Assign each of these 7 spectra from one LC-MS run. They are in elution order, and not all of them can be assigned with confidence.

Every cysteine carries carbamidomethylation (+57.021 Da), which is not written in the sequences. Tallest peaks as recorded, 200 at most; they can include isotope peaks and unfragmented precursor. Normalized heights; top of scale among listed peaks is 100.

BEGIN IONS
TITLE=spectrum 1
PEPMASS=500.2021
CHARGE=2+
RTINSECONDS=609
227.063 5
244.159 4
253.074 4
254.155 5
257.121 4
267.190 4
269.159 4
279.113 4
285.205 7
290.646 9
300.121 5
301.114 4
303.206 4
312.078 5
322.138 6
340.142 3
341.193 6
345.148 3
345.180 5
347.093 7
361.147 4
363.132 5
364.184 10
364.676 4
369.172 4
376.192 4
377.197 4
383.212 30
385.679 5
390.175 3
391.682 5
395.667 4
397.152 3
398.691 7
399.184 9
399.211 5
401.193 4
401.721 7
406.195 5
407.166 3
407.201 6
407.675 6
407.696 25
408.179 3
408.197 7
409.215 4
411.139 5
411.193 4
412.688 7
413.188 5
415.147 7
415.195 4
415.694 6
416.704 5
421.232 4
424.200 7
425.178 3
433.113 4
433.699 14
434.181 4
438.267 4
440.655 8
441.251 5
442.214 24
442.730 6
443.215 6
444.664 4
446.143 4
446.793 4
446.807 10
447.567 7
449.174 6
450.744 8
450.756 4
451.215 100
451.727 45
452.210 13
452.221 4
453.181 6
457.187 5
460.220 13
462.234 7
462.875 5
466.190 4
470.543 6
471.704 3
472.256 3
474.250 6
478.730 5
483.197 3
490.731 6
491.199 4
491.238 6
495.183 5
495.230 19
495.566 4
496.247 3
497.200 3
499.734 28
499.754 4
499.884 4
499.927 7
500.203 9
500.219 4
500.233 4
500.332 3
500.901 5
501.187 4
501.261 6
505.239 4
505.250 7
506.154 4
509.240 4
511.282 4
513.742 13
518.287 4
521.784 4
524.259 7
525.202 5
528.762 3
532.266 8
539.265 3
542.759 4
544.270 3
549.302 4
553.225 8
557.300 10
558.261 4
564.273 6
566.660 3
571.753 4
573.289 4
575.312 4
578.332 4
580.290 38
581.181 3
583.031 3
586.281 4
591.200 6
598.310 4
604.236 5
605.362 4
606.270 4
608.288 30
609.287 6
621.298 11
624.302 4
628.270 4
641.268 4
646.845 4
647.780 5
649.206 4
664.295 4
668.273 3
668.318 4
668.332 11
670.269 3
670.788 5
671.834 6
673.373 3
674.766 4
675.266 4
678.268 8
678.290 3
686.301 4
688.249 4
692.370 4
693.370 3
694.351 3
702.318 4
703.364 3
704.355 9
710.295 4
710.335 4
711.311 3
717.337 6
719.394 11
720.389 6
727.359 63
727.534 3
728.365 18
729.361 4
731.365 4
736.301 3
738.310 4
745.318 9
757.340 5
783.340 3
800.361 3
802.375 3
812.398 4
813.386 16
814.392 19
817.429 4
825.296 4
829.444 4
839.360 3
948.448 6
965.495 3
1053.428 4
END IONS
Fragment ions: y3 +HAR at 383.21 | y4 +Q at 511.28 | y5 +S(ph) at 678.27 | b3 +SSF at 322.14 | b7 at 825.30 | y5-H3PO4 at 580.29 | y5-H3PO4++ at 290.65 | y6-H3PO4 at 727.36 | y6-H3PO4++ at 364.18 | y7-H3PO4 at 814.39 | y7-H3PO4++ at 407.70 | prec-H3PO4++ at 451.22 | prec-H2O++ at 491.20 | prec++ at 500.20 | y7-H3PO4++ 13C at 408.20 | y6-H3PO4 13C at 728.37
Proposed sequence: SSFS(ph)QHAR (95%)

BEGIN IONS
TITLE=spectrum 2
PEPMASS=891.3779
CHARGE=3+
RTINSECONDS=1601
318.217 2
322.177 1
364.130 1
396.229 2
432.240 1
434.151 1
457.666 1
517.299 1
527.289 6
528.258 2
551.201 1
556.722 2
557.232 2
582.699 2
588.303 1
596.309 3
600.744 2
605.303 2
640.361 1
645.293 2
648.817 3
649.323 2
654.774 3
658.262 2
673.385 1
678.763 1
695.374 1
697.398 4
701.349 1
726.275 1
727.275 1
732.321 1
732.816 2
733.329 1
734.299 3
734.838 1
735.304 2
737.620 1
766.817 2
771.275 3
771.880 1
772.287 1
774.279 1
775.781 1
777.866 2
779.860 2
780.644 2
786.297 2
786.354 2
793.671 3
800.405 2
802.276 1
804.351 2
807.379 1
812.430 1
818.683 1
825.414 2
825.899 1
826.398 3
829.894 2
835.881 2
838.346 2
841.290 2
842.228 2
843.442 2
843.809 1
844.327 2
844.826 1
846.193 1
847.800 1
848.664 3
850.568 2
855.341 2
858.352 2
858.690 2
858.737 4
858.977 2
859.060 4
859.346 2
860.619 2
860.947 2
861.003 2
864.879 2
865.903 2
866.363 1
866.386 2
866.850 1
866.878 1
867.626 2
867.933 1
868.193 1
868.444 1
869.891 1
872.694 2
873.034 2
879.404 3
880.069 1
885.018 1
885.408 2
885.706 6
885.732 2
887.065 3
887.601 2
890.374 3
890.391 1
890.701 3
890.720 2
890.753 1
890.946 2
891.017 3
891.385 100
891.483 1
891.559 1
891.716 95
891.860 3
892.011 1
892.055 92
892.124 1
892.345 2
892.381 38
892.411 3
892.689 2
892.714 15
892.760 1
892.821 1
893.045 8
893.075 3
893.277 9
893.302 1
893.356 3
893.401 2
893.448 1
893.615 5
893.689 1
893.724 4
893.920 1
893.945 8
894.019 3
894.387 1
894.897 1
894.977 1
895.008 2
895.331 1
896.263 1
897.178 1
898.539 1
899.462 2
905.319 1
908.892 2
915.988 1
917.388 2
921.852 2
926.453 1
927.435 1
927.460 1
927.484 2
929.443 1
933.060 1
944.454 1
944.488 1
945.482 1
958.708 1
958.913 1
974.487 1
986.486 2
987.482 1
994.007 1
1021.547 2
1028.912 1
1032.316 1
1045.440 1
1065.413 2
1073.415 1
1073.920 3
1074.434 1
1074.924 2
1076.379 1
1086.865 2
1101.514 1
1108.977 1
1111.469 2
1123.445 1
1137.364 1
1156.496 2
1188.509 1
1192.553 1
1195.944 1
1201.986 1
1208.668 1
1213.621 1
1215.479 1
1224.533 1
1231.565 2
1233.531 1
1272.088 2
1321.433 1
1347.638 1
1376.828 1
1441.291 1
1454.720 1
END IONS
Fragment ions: y5 at 527.29 | y7 +GI at 697.40 | y8 +D at 812.43 | y9 +S at 899.46 | y10 +S at 986.49 | y11 +D at 1101.51 | y16++ at 838.35 | y18++ +GT at 917.39 | b5 at 726.28 | b9++ at 556.72 | b11++ +ED at 678.76 | b13++ +SQ at 786.30 | b14++ +D at 843.81 | b19++ at 1073.42 | y20-NH3++ at 1045.44 | b16-H2O++ at 921.85 | prec-NH3+++ at 885.71 | b5 13C at 727.28 | y10 13C at 987.48 | b19++ 13C at 1073.92
Proposed sequence: RKS(ph)NCLGTDEDSQDSSDGIPSAPR (60%) or RKSNCLGT(ph)DEDSQDSSDGIPSAPR (25%)
Localization is not certain.

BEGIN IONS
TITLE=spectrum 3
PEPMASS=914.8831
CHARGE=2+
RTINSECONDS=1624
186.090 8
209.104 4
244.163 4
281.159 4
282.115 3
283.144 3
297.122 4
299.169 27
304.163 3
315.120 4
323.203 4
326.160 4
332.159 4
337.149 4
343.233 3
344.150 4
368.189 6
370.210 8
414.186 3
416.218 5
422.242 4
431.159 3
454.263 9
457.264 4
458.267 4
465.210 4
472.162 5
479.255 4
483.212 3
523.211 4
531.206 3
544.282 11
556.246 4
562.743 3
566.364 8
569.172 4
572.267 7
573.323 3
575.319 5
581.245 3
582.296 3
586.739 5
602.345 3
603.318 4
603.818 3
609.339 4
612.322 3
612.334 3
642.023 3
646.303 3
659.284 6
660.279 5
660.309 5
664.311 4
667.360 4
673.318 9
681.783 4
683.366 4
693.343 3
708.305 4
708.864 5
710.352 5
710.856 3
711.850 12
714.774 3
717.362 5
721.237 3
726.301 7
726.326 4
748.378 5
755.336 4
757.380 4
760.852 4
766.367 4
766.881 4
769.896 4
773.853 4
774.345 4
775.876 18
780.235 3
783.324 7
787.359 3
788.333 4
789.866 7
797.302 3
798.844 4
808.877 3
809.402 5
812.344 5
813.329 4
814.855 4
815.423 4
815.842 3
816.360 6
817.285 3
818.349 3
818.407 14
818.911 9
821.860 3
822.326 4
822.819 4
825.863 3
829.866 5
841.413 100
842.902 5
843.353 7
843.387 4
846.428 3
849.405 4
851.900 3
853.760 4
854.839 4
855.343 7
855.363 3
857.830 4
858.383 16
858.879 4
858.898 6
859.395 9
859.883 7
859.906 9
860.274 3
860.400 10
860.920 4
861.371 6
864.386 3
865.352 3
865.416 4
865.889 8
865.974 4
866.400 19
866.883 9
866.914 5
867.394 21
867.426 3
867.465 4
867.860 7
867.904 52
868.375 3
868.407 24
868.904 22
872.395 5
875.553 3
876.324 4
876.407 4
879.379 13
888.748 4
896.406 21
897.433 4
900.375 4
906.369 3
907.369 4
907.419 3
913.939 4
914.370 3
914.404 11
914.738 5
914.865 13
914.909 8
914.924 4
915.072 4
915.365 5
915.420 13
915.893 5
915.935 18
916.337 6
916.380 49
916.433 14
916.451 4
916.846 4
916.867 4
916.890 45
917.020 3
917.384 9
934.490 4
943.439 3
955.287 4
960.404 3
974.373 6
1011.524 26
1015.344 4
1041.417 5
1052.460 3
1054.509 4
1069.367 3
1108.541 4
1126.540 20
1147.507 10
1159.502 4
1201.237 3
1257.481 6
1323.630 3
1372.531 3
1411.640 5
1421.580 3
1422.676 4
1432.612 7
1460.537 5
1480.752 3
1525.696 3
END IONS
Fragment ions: y2 +PK at 244.16 | y3 +V at 343.23 | y5 +TE at 573.32 | y7 +S(ph)D at 855.34 | y9 +AD at 1041.42 | y11 +SE at 1257.48 | y12 +D at 1372.53 | y15++ +IAS at 822.33 | b2 +NA at 186.09 | b3 +I at 299.17 | b4 +A at 370.21 | b6 +SD at 572.27 | b7 +S at 659.28 | b8 +E at 788.33 | y4-H2O at 454.26 | y7-H3PO4 at 757.38 | y8-H3PO4 at 872.40 | y9-H3PO4 at 943.44 | y11-H3PO4 at 1159.50 | y14-H3PO4 at 1432.61 | y15-H2O++ at 813.33 | y16-H3PO4++ at 808.88 | b3-H2O at 281.16 | prec-H3PO4++ at 865.89 | prec-NH3++ at 906.37 | prec++ at 914.87
Proposed sequence: NAIASDSEADS(ph)DTEVPK (60%) or NAIASDSEADSDT(ph)EVPK (40%)
Localization is not certain.

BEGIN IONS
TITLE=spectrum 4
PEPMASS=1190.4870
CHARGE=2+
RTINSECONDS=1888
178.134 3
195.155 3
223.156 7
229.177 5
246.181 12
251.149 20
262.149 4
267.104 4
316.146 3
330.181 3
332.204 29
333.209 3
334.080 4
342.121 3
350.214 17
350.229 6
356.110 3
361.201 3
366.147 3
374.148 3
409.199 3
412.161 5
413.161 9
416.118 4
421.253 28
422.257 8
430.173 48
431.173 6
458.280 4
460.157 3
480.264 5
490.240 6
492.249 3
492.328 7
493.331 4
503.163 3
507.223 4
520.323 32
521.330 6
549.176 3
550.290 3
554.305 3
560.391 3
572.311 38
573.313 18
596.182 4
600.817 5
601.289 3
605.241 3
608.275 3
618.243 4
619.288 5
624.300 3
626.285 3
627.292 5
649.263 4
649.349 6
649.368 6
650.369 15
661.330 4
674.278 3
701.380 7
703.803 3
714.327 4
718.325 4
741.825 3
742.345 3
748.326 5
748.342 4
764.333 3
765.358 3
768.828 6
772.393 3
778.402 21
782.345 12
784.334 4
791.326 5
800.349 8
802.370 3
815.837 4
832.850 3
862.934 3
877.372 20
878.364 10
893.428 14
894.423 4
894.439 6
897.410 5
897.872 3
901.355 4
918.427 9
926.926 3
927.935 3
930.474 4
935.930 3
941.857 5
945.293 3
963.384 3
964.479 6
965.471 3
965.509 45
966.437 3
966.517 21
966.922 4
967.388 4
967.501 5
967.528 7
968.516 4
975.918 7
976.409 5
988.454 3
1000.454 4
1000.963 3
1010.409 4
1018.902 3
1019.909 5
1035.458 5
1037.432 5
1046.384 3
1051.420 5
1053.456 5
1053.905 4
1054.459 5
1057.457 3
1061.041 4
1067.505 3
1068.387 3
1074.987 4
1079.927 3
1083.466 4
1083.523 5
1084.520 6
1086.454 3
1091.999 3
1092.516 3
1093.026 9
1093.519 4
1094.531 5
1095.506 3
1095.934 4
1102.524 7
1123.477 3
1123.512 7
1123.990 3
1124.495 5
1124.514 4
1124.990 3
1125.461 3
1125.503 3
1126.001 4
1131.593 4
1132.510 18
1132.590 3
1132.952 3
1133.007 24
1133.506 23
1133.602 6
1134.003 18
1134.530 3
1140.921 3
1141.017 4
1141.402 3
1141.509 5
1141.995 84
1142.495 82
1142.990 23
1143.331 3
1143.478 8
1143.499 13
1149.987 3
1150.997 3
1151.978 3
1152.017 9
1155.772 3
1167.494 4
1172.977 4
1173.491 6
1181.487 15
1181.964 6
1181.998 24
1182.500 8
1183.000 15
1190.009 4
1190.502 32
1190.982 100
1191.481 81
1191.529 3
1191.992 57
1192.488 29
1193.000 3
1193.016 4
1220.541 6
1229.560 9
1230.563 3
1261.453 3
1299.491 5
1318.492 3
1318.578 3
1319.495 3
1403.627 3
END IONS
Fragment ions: y2 +SR at 262.15 | y6 at 572.31 | y10 at 965.51 | y11 +S(ph) at 1132.51 | y12 +P at 1229.56 | y19++ at 975.92 | y20++ +Y at 1057.46 | b2 +EH at 267.10 | b3 +Y at 430.17 | b5 +PV at 626.29 | b7 +SS at 800.35 | b8 +P at 897.41 | y6-H2O at 554.31 | y12-H3PO4 at 1131.59 | y15-H3PO4++ at 741.83 | y19-H3PO4++ at 926.93 | y19-H2O++ at 966.92 | y19-NH3++ at 967.39 | b3-H2O at 412.16 | b5-H2O at 608.28 | b7-H2O at 782.35 | b9-H2O at 966.44 | b10-H3PO4 at 1053.46 | b20-NH3++ at 1051.42 | b21-H3PO4++ at 1054.46 | prec-H2O++ at 1181.49 | prec-NH3++ at 1182.00 | prec++ at 1190.50 | b3 13C at 431.17 | y6 13C at 573.31 | y10 13C at 966.52 | y12-H3PO4 13C at 1132.59 | prec-NH3++ 13C at 1182.50 | prec-NH3++ 13C2 at 1183.00 | y12 13C at 1230.56
Proposed sequence: EHYPVSSPSS(ph)PS(ph)PPAQPGGVSR (70%) or EHYPVSSPS(ph)SPS(ph)PPAQPGGVSR (25%)
Localization is not certain.

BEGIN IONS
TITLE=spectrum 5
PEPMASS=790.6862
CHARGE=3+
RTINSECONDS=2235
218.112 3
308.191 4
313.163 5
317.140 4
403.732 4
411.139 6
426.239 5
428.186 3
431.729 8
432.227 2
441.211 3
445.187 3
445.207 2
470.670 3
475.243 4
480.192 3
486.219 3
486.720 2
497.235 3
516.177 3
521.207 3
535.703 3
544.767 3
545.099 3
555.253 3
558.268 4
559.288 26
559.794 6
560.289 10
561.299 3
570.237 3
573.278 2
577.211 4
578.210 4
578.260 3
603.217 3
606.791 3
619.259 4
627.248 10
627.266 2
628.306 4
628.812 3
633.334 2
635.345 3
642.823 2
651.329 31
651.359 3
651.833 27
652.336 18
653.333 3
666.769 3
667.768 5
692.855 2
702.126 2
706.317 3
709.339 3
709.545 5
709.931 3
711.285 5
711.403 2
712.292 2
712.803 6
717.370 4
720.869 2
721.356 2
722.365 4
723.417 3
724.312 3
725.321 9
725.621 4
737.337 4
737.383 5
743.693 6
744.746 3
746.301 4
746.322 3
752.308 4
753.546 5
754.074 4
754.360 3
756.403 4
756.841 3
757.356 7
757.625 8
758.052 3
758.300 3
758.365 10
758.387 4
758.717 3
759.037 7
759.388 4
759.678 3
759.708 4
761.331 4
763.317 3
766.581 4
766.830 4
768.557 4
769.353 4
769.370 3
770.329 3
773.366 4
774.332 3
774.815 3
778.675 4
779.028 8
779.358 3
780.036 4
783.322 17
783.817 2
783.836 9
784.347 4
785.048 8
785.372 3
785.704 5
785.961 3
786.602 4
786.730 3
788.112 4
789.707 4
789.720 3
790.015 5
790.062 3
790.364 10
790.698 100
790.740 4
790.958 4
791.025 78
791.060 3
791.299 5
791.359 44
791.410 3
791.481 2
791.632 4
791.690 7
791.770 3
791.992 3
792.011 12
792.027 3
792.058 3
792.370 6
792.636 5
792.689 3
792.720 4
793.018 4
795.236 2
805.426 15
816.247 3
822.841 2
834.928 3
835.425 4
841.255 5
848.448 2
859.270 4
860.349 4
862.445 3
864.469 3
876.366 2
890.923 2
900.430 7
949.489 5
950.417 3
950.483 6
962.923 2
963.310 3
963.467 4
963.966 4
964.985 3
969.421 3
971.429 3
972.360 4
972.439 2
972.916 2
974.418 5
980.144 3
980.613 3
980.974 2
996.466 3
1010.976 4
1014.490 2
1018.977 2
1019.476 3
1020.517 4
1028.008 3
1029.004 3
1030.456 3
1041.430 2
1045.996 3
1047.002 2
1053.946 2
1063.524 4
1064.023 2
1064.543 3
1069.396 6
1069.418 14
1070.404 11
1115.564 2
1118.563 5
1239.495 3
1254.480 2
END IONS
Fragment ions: y4 at 426.24 | y7 +PGA at 651.36 | y9 +PG at 805.43 | y10 +G at 862.45 | y10++ at 431.73 | y11 +S at 949.49 | y11++ at 475.24 | y12 +A at 1020.52 | y13++ +P at 559.29 | y15++ +PS at 651.33 | y17++ +PL at 756.40 | y19++ +PS at 848.45 | b3 +SRS(ph) at 411.14 | b7 at 859.27 | b9 +PL at 1069.42 | b11++ +PS at 627.25 | b13++ +PA at 711.29 | b15++ +SG at 783.32 | b17++ +PG at 860.35 | b20++ +PGA at 972.92 | y15-NH3++ at 642.82 | b3-H3PO4 at 313.16 | b5-H3PO4 at 577.21 | b7-H2O at 841.26 | b9-H3PO4 at 971.43 | b9-H3PO4++ at 486.22 | b11-H3PO4++ at 578.26 | b12-H2O++ at 666.77 | b14-NH3++ at 746.30 | b15-NH3++ at 774.82 | b16-H2O++ at 822.84 | b22-NH3++ at 1041.43 | int PSPASG at 497.24 | y10++ 13C at 432.23 | b9-H3PO4++ 13C at 486.72 | y13++ 13C at 559.79 | y15++ 13C at 651.83 | y15++ 13C2 at 652.34 | b15++ 13C at 783.82 | b9-H3PO4 13C at 972.44
Proposed sequence: SRS(ph)PS(ph)PSPLPSPASGPGPGAPGPR (70%) or S(ph)RSPS(ph)PSPLPSPASGPGPGAPGPR (10%)
Localization is not certain.

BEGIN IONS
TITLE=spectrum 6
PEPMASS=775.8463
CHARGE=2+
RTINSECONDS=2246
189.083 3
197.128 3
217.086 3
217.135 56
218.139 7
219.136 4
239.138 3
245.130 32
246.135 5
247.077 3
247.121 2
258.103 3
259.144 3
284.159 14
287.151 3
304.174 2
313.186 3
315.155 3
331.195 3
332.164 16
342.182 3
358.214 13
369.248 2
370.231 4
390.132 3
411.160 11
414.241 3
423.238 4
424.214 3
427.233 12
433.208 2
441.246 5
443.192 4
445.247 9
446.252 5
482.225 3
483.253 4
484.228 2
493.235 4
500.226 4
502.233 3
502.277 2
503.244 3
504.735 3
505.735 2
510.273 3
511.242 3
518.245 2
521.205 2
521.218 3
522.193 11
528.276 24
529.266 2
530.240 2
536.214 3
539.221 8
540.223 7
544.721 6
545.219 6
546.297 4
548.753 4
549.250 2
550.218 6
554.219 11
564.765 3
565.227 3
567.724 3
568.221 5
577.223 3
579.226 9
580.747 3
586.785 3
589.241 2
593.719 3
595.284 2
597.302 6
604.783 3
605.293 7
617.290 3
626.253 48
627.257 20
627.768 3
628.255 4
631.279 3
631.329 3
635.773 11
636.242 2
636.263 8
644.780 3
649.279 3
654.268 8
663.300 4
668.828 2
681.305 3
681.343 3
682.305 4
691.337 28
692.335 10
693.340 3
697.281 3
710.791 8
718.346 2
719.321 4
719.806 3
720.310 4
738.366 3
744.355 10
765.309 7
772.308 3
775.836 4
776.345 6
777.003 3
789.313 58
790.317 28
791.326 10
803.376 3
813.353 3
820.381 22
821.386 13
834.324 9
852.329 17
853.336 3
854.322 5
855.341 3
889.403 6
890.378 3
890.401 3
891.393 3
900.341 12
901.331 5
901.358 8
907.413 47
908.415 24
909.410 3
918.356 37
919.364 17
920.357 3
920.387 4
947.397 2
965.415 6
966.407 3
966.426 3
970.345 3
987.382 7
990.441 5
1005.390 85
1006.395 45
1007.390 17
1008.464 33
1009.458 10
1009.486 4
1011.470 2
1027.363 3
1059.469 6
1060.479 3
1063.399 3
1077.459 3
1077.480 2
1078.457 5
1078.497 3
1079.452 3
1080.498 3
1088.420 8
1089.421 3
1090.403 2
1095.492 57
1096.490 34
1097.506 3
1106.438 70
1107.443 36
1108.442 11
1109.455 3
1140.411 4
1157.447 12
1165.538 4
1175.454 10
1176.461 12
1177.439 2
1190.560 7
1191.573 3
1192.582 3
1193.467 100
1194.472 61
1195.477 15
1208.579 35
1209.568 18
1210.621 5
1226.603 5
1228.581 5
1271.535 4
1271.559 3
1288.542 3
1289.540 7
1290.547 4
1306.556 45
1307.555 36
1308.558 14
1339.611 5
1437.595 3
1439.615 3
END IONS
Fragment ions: y3 +S(ph)PK at 411.16 | y4 +Q at 539.22 | y5 +S at 626.25 | y6 +Y at 789.31 | y7 +E at 918.36 | y8 +S at 1005.39 | y9 +T at 1106.44 | y10 +S at 1193.47 | y11 +L at 1306.56 | y12 +M at 1437.60 | b2 +LM at 245.13 | b3 +L at 358.21 | b4 +S at 445.25 | b5 +T at 546.30 | y3-H3PO4 at 313.19 | y4-H3PO4 at 441.25 | y4-H2O at 521.21 | y4-NH3 at 522.19 | y6-H3PO4 at 691.34 | y7-H3PO4 at 820.38 | y7-H2O at 900.34 | y7-NH3 at 901.33 | y8-H2O at 987.38 | y9-H3PO4 at 1008.46 | y9-H2O at 1088.42 | y9-H3PO4++ at 504.74 | y9-H2O++ at 544.72 | y10-H3PO4 at 1095.49 | y10-H2O at 1175.45 | y11-H3PO4 at 1208.58 | y11-H2O at 1288.54 | y11-NH3 at 1289.54 | y11-H3PO4++ at 604.78 | y11-H2O++ at 644.78 | y12-H3PO4 at 1339.61 | y12-NH3++ at 710.79 | b4-H2O at 427.23 | b5-H2O at 528.28 | b7-H2O at 744.36 | b8-H2O at 907.41 | a2 at 217.14 | prec++ at 775.84 | int MLS at 332.16 | int MLST at 433.21 | a2 13C at 218.14 | b2 13C at 246.14 | b4 13C at 446.25 | y9-H2O++ 13C at 545.22 | y5 13C at 627.26 | y5 13C2 at 628.26 | y6-H3PO4 13C at 692.34 | y6-H3PO4 13C2 at 693.34 | prec++ 13C at 776.35 | y6 13C at 790.32 | y6 13C2 at 791.33 | y7-H3PO4 13C at 821.39 | b8-H2O 13C at 908.42 | y7 13C at 919.36 | y8 13C at 1006.40 | y8 13C2 at 1007.39 | y9-H2O 13C at 1089.42 | y10-H3PO4 13C at 1096.49 | y9 13C at 1107.44 | y9 13C2 at 1108.44 | y10-H2O 13C at 1176.46 | y10 13C at 1194.47 | y10 13C2 at 1195.48 | y11-NH3 13C at 1290.55 | y11 13C at 1307.56 | y11 13C2 at 1308.56
Proposed sequence: LMLSTSEYSQS(ph)PK (99%)

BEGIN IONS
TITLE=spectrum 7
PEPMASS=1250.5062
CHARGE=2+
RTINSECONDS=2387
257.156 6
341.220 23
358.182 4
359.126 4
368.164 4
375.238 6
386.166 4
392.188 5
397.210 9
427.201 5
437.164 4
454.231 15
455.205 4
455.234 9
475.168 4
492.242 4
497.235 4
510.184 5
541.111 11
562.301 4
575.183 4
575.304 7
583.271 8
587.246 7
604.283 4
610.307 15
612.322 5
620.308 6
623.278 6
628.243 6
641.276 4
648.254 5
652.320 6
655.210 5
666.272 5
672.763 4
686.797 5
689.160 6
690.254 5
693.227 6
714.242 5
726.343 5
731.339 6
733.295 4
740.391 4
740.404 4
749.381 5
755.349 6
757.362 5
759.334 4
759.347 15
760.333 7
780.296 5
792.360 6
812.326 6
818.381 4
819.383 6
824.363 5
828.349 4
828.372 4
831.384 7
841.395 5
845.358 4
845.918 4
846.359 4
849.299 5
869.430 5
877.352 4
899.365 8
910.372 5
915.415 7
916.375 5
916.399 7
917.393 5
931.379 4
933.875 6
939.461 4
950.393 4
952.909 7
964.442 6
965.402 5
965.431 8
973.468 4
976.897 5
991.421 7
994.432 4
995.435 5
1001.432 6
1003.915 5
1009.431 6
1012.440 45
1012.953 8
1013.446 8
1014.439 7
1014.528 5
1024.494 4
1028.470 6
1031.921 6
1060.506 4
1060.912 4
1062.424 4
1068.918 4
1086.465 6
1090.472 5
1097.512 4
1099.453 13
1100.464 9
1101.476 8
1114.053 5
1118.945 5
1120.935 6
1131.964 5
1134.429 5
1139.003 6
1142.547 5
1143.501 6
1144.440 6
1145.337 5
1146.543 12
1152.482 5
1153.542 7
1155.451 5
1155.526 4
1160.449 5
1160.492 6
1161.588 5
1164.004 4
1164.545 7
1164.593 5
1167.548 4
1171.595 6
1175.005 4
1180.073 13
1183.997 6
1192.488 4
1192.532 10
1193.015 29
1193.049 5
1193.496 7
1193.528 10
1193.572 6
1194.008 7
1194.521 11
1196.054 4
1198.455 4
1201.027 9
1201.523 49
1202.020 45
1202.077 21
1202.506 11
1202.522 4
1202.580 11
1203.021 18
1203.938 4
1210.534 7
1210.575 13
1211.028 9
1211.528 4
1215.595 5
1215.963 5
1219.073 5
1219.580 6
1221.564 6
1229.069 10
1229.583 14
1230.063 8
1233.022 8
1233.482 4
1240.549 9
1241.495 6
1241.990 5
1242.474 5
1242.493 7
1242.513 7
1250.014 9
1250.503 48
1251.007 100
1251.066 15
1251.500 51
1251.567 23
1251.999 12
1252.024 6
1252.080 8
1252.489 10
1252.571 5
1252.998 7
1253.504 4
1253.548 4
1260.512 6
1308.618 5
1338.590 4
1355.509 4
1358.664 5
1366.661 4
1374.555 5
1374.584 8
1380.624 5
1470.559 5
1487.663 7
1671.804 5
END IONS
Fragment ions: y3 +YSK at 397.21 | y4 +G at 454.23 | y5 +E at 583.27 | y7 +NM at 828.35 | y9 +PS at 1012.44 | y10 +S at 1099.45 | y13 +GSM at 1374.58 | y14 +L at 1487.66 | y20++ at 1068.92 | b7 at 759.35 | y9-H2O at 994.43 | y9-NH3 at 995.44 | y17-NH3++ at 931.38 | y19-H3PO4++ at 991.42 | y19-NH3++ at 1031.92 | b6-H2O at 604.28 | b8-H3PO4 at 828.37 | b9-H3PO4 at 915.42 | b10-H3PO4 at 1028.47 | b14-H2O at 1470.56 | b18-H2O++ at 950.39 | prec-H3PO4++ at 1201.52 | prec-H2O++ at 1241.50 | int SPSN at 386.17 | y4 13C at 455.23 | y9 13C at 1013.45 | y10 13C at 1100.46 | y10 13C2 at 1101.48 | prec-H3PO4++ 13C at 1202.02 | prec-H3PO4++ 13C2 at 1202.52 | prec-H2O++ 13C at 1241.99 | prec-H2O++ 13C2 at 1242.49
Proposed sequence: SYIGSNHS(ph)SLGSMSPSNMEGYSK (40%) or SYIGSNHSS(ph)LGSMSPSNMEGYSK (35%) or S(ph)YIGSNHSSLGSMSPSNMEGYSK (10%)
Localization is not certain.

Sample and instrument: Source organism: Homo sapiens. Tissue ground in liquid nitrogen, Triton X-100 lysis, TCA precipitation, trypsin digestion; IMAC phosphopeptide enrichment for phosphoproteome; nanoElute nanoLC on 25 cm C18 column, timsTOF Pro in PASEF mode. Digest: trypsin.